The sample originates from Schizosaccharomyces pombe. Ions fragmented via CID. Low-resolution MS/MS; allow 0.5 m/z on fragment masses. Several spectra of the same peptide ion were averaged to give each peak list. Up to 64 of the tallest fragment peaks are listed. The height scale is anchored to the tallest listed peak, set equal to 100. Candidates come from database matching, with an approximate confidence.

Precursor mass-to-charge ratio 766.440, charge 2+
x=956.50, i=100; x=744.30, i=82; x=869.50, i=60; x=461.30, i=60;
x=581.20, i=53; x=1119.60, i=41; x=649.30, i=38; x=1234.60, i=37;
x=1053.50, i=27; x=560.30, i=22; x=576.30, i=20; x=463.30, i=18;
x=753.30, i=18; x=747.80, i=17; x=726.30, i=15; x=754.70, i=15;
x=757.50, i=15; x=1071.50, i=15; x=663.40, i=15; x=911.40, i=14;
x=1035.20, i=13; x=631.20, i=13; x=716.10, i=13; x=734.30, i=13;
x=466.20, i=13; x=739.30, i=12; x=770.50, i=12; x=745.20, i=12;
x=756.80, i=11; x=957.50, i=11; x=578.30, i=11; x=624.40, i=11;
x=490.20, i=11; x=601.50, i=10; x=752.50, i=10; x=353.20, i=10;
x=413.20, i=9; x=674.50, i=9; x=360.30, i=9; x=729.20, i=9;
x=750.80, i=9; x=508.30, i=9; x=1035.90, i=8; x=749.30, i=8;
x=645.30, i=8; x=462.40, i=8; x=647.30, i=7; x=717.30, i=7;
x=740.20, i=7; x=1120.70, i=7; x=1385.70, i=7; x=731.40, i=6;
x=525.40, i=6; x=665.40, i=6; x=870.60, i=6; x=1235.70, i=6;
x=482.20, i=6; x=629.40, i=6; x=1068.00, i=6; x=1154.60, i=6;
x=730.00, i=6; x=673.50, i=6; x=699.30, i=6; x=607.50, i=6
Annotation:
360.30: y3 +NVK
461.30: y4 +T
560.30: y5 +V
673.50: y6 +L
770.50: y7 +P
869.50: y8 +V
956.50: y9 +S
1119.60: y10 +Y
1234.60: y11 +D
674.50: y12²⁺ +I
413.20: b4
576.30: b5 +Y
663.40: b6 +S
1071.50: b10
1385.70: b13 +TNV
752.50: y7-H2O
665.40: y12-H2O²⁺
645.30: b6-H2O
744.30: b7-H2O
1053.50: b10-H2O
1154.60: b11-H2O
757.50: p-H2O²⁺
462.40: y4 M+1
745.20: b7-H2O M+1
870.60: y8 M+1
957.50: y9 M+1
1120.70: y10 M+1
1235.70: y11 M+1
Putative peptide: LAIDYSVPLVTNVK (99%)
Calculated mass: 1530.8657 Da; Matched intensity: 59%; Taxon: Schizosaccharomyces pombe; Stretches of unproven order: L1-A2, N12-V13